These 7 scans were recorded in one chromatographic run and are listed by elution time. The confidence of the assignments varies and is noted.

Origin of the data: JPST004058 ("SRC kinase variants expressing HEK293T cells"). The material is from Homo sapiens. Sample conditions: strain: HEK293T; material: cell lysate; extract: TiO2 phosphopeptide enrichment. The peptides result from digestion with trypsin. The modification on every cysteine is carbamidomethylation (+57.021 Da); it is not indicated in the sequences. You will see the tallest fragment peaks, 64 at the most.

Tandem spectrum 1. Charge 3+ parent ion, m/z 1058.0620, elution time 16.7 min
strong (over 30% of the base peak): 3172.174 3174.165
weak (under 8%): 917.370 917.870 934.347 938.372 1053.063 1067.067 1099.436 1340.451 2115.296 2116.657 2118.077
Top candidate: unknown

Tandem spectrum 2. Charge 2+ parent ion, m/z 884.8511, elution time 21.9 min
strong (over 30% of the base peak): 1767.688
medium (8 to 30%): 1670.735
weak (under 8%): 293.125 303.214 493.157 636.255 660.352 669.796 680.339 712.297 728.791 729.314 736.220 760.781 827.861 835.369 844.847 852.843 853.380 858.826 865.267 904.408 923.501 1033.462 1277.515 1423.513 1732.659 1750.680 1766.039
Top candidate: TFY(ph)EDEM(ox)ASHLDSK
P(correct): 90%
Runners-up: none in contention
From protein: A-kinase anchor protein 8-like (AKAP8L, Q9ULX6)
Peak assignments: b5 = 736.220; y12²⁺ = 760.781; prec-CH4SO²⁺ = 852.843; b6 = 865.267; y8 = 904.408; y9 = 1033.462; y11 = 1277.515

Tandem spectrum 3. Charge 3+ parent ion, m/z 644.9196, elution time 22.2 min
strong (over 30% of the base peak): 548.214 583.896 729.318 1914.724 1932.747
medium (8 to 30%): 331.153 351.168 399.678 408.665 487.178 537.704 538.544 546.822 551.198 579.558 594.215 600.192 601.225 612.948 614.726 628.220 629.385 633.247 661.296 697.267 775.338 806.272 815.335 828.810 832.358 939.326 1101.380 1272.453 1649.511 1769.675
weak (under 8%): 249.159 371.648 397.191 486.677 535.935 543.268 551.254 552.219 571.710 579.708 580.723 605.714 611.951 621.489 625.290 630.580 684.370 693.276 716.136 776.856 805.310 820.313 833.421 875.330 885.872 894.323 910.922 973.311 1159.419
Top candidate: YLEHGEY(ph)EGNLY(ph)GTK
P(correct): 99%
Runners-up: none in contention
From protein: Protein PALS2 (PALS2, Q9NZW5)
Peak assignments: a2 = 249.159; y5²⁺ = 331.153; b7²⁺ = 486.677; y4 = 548.214; b8²⁺ = 551.198; b9²⁺ = 579.708; b10-NH3²⁺ = 628.220; y5 = 661.296; b11²⁺ = 693.276; b6 = 729.318; y6 = 775.338; b12-NH3²⁺ = 806.272; y7-NH3 = 815.335; y13²⁺ = 828.810; y7 = 832.358; b8 = 1101.380; b10 = 1272.453; y14 = 1769.675; prec = 1932.747

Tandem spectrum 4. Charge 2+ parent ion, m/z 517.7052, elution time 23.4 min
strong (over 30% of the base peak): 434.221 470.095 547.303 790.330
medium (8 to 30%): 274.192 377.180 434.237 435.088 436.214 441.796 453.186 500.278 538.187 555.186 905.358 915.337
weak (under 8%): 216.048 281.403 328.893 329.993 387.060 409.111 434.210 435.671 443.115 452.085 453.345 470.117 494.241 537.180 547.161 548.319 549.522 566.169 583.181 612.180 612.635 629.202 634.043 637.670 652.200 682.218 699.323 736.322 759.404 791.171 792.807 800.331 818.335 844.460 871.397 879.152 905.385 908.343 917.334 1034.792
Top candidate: EDY(ph)ICVR
P(correct): 99%
Runners-up: none in contention
From protein: Lysine-specific demethylase 5B (KDM5B, Q9UGL1)
Peak assignments: y2 = 274.192; y3 = 434.221; y6²⁺ = 453.186; b3-H2O = 470.095; y4 = 547.303; b4-H2O = 583.181; y5 = 790.330; y6 = 905.358

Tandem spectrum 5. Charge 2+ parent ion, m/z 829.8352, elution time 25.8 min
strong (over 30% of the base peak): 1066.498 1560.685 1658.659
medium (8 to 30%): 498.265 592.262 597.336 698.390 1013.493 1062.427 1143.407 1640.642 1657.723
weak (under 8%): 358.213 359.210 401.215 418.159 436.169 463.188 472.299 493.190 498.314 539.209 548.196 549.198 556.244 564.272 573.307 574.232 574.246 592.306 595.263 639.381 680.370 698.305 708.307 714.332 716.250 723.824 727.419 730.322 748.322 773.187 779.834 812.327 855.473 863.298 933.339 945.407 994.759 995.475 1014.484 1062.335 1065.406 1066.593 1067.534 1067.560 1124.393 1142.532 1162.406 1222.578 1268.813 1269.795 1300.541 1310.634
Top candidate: FSDS(ph)EGEETVPEPR
P(correct): 55%
Runners-up: FS(ph)DSEGEETVPEPR 35%
From protein: Battenin (CLN3, Q13286)
Peak assignments, assuming the first: y3 = 401.215; y4 = 498.265; b5-H3PO4 = 548.196; y5 = 597.336; y6-H2O = 680.370; y6 = 698.390; b8-H3PO4 = 863.298; y9-H2O = 995.475; y9 = 1013.493; b9 = 1062.335; y10 = 1142.532; b10-H2O = 1143.407; prec = 1658.659

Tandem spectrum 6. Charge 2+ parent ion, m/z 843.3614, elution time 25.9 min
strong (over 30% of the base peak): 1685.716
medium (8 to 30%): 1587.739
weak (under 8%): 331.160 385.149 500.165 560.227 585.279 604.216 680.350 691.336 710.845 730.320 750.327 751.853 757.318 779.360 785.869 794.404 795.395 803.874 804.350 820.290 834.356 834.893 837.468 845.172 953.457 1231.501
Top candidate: ADDTDSQSWRS(ph)PLK
P(correct): 90%
Runners-up: none in contention
From protein: Isoform 8 of Filamin-B (FLNB, O75369-8)
Peak assignments: b5-H2O = 500.165; y5 = 680.350; y12²⁺ = 750.327; b8 = 820.290; prec-H2O²⁺ = 834.356; y7 = 953.457; b11-H3PO4 = 1231.501; prec = 1685.716

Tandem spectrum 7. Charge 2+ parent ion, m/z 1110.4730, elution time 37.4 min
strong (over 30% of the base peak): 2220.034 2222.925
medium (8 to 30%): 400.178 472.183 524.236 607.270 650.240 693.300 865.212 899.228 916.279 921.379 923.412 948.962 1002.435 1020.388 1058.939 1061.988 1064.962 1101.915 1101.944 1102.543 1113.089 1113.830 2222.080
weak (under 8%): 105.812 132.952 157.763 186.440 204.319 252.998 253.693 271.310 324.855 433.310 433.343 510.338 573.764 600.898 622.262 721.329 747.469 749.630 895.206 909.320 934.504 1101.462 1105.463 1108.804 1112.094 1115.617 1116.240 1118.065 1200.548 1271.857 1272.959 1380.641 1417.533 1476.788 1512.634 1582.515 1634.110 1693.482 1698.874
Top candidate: (pyro)-QPSVETLDS(ph)PTGSHVEWCK
P(correct): 50%
Runners-up: (pyro)-QPSVET(ph)LDSPTGSHVEWCK 40%
From protein: Phosphatidylinositol-3-phosphate phosphatase MTMR1 (MTMR1, Q13613)
Peak assignments, assuming the first: b5 = 524.236; b6-H2O = 607.270; y4 = 622.262; y5 = 721.329; y8 = 1002.435; b9 = 1020.388; prec-H2O²⁺ = 1101.462; prec-NH3²⁺ = 1101.944; y10 = 1200.548